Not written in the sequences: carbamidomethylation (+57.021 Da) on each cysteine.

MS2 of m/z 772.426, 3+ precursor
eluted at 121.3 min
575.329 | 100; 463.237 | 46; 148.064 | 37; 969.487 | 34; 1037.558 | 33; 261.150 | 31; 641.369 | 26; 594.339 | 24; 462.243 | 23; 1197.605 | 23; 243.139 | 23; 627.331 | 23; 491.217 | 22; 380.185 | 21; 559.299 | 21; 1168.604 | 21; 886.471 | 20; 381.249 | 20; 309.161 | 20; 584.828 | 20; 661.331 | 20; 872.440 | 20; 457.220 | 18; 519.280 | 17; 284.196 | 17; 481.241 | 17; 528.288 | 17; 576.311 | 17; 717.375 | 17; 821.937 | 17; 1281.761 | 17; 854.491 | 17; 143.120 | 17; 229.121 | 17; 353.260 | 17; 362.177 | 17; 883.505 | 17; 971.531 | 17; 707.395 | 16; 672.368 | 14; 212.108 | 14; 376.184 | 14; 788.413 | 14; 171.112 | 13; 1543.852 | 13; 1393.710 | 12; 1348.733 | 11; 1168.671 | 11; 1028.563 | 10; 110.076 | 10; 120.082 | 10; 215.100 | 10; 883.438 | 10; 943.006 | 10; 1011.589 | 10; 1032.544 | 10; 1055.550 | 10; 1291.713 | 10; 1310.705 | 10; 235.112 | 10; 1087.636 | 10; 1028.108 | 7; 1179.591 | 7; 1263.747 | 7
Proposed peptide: GHPGIIPPNATLIFDVELIGLE - 0.90
Share of listed intensity explained: 36%
Bonds covered: 9 of 21
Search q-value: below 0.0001
Precursor neutral mass: 2314.256 Da
Order taken from the database: G1-I5, P7-T11, F14-D15, I19-E22
Identified fragments: 120.08 = Imm-F, 284.20 = internal GII, 376.18 = internal IFD, 381.25 = internal PGII, 462.24 = b5, 481.24 = internal PPNAT, 491.22 = internal FDVE, 519.28 = b11-H2O^2, 528.29 = b11^2, 575.33 = b6, 576.31 = b12-NH3^2, 584.83 = b12^2, 641.37 = b13^2, 821.94 = b16^2, 886.47 = b17^2, 943.01 = b18^2, 1037.56 = b11-H2O, 1055.55 = b11, 1543.85 = b15

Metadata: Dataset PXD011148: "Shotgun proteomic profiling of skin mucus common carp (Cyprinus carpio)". Taxonomy: Cyprinus carpio. The sample: material: skin mucus; treatment: Ichthyophthirius multifiliis exposure by cohabitation; time: 1 day post-exposure; group: exposed 1 day. Digestion enzyme: trypsin. MS/MS acquired on TripleTOF 5600.